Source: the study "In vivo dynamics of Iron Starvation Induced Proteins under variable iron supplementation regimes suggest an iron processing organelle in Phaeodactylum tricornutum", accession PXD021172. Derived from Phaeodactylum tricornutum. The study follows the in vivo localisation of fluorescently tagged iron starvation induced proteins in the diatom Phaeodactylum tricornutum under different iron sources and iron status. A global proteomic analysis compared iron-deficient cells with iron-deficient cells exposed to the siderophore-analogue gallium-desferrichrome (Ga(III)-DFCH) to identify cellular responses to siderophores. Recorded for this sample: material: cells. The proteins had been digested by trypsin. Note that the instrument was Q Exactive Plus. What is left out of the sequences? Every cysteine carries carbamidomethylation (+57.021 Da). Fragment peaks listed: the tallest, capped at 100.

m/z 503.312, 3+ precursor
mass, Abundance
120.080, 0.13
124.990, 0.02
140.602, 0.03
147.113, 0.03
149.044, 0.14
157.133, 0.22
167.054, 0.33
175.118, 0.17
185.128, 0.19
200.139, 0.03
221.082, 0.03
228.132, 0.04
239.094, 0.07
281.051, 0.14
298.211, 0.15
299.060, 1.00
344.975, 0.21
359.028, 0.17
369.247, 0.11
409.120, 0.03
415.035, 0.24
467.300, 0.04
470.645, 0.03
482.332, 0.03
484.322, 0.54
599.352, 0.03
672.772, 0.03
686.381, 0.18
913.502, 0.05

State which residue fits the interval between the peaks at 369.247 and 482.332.
Gap 113.085: leucine or isoleucine (L/I), residue mass 113.084.

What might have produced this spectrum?
  ALLALLNISDPIVR | 0.99

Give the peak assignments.
175.118 y1+ | 484.322 y4+ | 599.352 y5+ | 686.381 y6+ | 913.502 y8+ | 185.128 b2+ | 298.211 b3+ | 369.247 b4+ | 482.332 b5+ | 467.300 y4-NH3+ | 157.133 a2+